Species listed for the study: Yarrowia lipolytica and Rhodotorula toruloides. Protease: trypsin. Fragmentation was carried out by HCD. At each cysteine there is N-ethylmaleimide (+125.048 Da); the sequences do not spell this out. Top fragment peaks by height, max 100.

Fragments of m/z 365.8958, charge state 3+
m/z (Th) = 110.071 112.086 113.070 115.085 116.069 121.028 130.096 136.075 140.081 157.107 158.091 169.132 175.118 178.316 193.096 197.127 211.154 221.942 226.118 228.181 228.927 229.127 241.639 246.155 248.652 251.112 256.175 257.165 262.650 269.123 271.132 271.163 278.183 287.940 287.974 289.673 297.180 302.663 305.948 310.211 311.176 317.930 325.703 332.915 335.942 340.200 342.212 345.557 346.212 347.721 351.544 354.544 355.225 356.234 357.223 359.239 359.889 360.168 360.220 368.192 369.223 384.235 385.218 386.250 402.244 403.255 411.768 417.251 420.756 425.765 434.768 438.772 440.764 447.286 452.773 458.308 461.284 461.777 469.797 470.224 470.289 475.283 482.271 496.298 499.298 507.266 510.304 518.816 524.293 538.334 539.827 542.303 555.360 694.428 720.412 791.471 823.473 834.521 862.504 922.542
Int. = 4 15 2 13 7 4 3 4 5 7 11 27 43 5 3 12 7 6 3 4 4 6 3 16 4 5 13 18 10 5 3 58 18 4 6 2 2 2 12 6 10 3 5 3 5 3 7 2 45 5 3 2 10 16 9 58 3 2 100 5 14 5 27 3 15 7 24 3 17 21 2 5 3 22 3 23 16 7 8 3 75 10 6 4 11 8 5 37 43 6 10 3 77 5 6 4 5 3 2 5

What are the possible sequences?
RVERPVLAR
Estimated confidence: high, 99%
Not ruled out: none

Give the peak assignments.
175.118 y1
246.155 y2
359.239 y3
458.308 y4
555.360 y5
278.183 y5(2+)
356.234 y6(2+)
420.756 y7(2+)
470.289 y8(2+)
256.175 b2
385.218 b3
271.163 b4(2+)
369.223 b6(2+)
425.765 b7(2+)
461.284 b8(2+)
157.107 y1-H2O
158.091 y1-NH3
229.127 y2-NH3
342.212 y3-NH3
538.334 y5-NH3
694.428 y6-NH3
347.721 y6-NH3(2+)
823.473 y7-NH3
922.542 y8-NH3
461.777 y8-NH3(2+)
368.192 b3-NH3
524.293 b4-NH3
262.650 b4-NH3(2+)
311.176 b5-NH3(2+)
720.412 b6-NH3
417.251 b7-NH3(2+)
452.773 b8-NH3(2+)
228.181 a2
357.223 a3
359.889 p-H2O(3+)
360.220 p-NH3(3+)
169.132 int PV-CO
197.127 int PV
310.211 int PVL
482.271 int VERP
112.086 Imm-R-NH3

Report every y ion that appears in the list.
y1, y2, y3, y4, y5, y6, y7 and y8.

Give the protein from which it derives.
Pol II transcription elongation factor (AAT19DRAFT_14716, A0A2T0A8N5, Rhodotorula toruloides), residues 1393 to 1401 (not unique: other genes encoding it, 1).

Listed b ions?
b2, b3, b4, b6, b7 and b8.